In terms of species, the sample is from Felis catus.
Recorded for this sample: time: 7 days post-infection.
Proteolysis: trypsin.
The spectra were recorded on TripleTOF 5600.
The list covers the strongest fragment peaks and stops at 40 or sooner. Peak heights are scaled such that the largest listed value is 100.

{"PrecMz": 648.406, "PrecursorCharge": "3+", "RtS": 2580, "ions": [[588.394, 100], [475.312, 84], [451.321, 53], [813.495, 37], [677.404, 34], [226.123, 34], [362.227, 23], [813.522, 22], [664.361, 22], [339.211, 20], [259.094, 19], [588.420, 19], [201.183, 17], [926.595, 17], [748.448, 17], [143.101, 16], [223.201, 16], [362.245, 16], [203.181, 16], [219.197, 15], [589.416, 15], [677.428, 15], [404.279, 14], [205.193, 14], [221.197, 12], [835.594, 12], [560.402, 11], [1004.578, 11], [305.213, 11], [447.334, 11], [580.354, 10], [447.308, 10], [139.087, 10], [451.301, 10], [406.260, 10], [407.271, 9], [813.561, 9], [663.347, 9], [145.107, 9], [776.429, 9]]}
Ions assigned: 305.213 tag ion, 339.211 y3^2, 451.321 y1, 475.312 b2, 560.402 a3, 580.354 y2, 588.394 b3, 677.404 y3, 748.448 y4, 813.522 b5, 926.595 b6
Proposed peptides:
- [+304.2054]-GLIPQLIGVAPEK[+304.2054] [55%]
- [+304.2054]-GLLPQLLGVAPEK[+304.2054] [45%]
I/L variants: identical fragment masses.